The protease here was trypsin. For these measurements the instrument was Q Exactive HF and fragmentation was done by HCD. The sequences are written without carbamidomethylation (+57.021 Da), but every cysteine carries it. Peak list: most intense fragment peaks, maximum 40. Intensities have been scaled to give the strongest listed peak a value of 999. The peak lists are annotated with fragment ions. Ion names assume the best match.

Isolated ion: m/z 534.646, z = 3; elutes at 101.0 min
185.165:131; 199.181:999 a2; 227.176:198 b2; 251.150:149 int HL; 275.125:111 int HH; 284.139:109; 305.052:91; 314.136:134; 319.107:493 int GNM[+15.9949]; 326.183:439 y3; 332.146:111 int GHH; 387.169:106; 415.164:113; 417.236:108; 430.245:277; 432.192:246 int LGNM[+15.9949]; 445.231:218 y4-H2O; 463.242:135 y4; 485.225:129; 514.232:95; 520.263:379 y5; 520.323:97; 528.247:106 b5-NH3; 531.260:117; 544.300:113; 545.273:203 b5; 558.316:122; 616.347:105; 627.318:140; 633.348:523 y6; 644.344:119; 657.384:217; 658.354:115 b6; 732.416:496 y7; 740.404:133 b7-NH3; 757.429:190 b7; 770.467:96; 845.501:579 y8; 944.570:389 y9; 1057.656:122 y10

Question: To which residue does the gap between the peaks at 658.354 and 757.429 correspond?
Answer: With a residue mass of 99.068, valine (V) matches the gap of 99.075.

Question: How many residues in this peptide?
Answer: The peptide has 15 residues.

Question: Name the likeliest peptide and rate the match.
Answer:
1. LLGNM[+15.9949]IVIVLGHHLG (prob. 99%)

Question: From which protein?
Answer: Hemoglobin subunit beta-1 (Hbb-b1, P02088), residues 106 to 120; number of other genes with the same peptide: 3.

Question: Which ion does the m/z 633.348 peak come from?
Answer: For m/z 633.348, the assignment is y6: the last 6 residues (LGHHLG), charge 1+.

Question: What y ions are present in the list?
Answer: y3, y4, y5, y6, y7, y8, y9 and y10.

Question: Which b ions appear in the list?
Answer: b2, b5, b6 and b7.